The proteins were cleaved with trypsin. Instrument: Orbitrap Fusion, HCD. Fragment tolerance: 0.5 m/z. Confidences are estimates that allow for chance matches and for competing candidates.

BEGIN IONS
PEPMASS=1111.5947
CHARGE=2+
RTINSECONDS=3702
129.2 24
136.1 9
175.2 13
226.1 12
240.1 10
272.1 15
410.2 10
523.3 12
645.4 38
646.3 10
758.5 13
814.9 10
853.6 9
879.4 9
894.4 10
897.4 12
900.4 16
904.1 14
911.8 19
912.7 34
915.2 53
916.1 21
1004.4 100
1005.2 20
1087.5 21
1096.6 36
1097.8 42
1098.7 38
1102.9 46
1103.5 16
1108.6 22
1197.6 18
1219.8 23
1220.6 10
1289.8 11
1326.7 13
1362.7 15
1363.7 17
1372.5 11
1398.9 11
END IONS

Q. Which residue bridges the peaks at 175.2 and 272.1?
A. The spacing of 96.9 matches proline (P), whose residue mass is 97.1.

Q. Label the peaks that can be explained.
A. y_1 (175.2), y_2 (272.1), y_5 (645.4), y_6 (758.5), y_8 (900.4), y_10 (1096.6), y_11 (1197.6), y_12 (1326.7), y_19++ (1004.4), b_9-NH3 (879.4), b_11-H2O (1108.6), precursor-H2O++ (1102.9), y_5 iso1 (646.3)

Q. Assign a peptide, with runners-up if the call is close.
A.
1. SKPSPQLSAETPVAALPEFPR - 0.99

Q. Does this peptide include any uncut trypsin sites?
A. It has none.

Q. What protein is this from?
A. Tensin-1 (Tns1, E9Q0S6), residues 844 to 864.

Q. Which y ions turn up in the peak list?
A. y1, y2, y5, y6, y8, y10, y11, y12 and y19.